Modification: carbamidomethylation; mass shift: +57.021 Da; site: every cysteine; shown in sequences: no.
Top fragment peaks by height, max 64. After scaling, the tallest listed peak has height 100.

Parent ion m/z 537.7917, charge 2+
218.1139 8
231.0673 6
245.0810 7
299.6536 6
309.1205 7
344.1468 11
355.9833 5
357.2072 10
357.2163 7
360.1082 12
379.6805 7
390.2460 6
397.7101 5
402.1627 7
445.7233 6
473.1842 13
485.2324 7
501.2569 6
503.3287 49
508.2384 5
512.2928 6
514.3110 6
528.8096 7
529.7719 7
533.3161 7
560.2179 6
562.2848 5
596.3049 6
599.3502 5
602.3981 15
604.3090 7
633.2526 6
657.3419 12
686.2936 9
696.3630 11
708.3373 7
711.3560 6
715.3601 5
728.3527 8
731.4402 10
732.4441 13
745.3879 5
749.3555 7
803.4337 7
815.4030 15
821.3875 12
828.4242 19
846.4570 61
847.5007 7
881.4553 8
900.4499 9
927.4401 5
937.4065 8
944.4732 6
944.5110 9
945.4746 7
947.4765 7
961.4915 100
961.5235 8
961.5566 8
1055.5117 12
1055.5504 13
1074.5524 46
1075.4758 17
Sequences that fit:
#1 IDDEVTVKR [confident]
Share of listed intensity explained: 38% | Source protein: LexA repressor (lexA, P0A7C4) | Protein positions: 149-157 | Taxon: Escherichia coli
Explained peaks:
344.1468: b3
357.2163: y6-H2O²⁺
473.1842: b4
503.3287: y4
602.3981: y5
731.4402: y6
846.4570: y7
900.4499: b8
944.4732: y8-NH3
945.4746: y8-NH3 13C
961.4915: y8

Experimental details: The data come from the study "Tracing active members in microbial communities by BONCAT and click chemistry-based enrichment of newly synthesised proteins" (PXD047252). The study covers Saccharomyces cerevisiae and Escherichia coli str. K-12 substr. W3110. The sample: extract: newly synthesised protein eluate (amino acid-blocked streptavidin beads). Protein cleavage by trypsin. Data were collected on Bruker Daltonics timsTOF series.